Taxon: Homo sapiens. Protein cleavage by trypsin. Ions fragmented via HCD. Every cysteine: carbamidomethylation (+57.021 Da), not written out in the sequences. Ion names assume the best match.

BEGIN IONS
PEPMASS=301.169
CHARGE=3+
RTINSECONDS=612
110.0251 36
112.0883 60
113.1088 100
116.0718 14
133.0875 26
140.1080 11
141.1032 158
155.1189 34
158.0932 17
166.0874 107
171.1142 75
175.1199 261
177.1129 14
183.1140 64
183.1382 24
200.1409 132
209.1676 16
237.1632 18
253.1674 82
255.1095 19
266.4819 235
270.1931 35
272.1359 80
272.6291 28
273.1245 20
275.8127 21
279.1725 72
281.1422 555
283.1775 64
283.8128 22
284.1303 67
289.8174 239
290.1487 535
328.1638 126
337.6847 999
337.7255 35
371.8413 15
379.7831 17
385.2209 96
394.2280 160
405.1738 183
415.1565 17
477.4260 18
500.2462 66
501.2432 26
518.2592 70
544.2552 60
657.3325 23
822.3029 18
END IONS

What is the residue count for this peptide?
Its length is 7 residues.

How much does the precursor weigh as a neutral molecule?
It is 900.485 Da, since (m/z − 1.00728) × 3 gives that value.

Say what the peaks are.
[(175.1199, "y1 +R"), (290.1487, "y2 +D"), (405.1738, "y3 +D"), (281.1422, "y4^2+ +R"), (337.6847, "y5^2+ +L"), (394.2280, "y6^2+ +L"), (158.0932, "y1-NH3"), (272.1359, "y2-H2O"), (273.1245, "y2-NH3"), (544.2552, "y4-NH3"), (272.6291, "y4-NH3^2+"), (657.3325, "y5-NH3"), (385.2209, "y6-H2O^2+"), (200.1409, "a2"), (270.1931, "int. LR"), (500.2462, "int. LRDD"), (112.0883, "imm(R-NH3)")]

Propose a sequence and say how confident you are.
- NLLRDDR | 0.99

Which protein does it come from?
G1/S-specific cyclin-D2 (CCND2, P30279), residues 19 to 25.

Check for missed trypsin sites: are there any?
Missed cleavages: 1; C-terminal to R4.